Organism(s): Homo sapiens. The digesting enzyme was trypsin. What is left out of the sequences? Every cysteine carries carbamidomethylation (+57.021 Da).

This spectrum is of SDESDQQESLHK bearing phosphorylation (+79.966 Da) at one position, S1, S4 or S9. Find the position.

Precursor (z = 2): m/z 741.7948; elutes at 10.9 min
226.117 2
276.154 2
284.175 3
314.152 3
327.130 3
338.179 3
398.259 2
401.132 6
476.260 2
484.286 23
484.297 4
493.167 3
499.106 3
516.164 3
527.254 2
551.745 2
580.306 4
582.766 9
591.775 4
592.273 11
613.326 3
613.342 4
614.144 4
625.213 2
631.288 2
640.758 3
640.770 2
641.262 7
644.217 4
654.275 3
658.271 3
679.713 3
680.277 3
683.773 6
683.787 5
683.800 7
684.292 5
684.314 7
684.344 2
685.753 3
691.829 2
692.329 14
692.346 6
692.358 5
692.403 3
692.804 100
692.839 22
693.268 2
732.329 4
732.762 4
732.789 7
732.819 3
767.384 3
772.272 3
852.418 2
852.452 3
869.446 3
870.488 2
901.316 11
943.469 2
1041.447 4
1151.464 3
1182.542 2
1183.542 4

The modification is located at S4, i.e. SDES(+79.97)DQQESLHK. Localization to S4 is in line with y10(2+) at 640.758 and y9 at 1151.464; localization to S1 is not. Putting the modification on S4 matches y4 at 484.286, y5 at 613.326 and b5 at 614.144; putting it on S9 does not.

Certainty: 0.99
Peaks accounted for: y2 284.18 | internal SLH 338.18 | b4-H3PO4 401.13 | y4 484.29 | b4 499.11 | b5-H3PO4 516.16 | y9-H3PO4(2+) 527.25 | y10-H3PO4(2+) 591.78 | y5 613.33 | b5 614.14 | y10(2+) 640.76 | b6-H3PO4 644.22 | precursor-H3PO4(2+) 692.80 | precursor-H2O(2+) 732.79 | b7-H3PO4 772.27 | y7-NH3 852.42 | y7 869.45 | b8-H3PO4 901.32 | y9 1151.46 | y10-H3PO4 1182.54